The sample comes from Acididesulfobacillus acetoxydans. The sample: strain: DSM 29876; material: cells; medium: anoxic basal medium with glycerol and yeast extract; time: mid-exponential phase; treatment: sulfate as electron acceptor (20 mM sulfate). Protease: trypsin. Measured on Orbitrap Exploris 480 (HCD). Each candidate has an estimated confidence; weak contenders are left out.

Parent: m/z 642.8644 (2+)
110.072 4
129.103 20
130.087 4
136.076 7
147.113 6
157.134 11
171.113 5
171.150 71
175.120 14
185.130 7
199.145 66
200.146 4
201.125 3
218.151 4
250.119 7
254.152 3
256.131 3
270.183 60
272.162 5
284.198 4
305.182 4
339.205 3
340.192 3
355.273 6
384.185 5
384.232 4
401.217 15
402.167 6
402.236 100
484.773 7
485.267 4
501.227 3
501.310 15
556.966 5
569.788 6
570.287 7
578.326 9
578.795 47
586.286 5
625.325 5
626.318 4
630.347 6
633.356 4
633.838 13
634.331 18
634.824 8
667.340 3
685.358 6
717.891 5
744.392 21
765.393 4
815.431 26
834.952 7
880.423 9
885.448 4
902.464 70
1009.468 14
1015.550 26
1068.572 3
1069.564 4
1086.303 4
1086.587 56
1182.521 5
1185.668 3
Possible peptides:
#1 VVALSANEVPSAK	near certain, 99%
Molecular formula: C56H97N15O19 | Precursor mass error: +4.5 ppm | Matched intensity: 69% | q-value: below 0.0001 | Protein match: Phosphate acetyltransferase (DEACI_0827, A0A8S0WQP3) | Residues: 175-187 | Observed mass: 1283.714 Da
Peak labels:
- 147.113: y1
- 218.151: y2
- 305.182: y3
- 402.236: y4
- 501.310: y5
- 630.347: y6
- 744.392: y7
- 815.431: y8
- 902.464: y9
- 1015.550: y10
- 1086.587: y11
- 199.145: b2
- 270.183: b3
- 129.103: y1-H2O
- 130.087: y1-NH3
- 201.125: y2-NH3
- 1068.572: y11-H2O
- 1069.564: y11-NH3
- 171.150: a2
- 157.134: AL-CO internal
- 171.113: VA internal
- 185.130: AL internal
- 254.152: ALS-H2O internal
- 256.131: PSA internal
- 272.162: ALS internal
- 284.198: VAL internal
- 402.167: SANE internal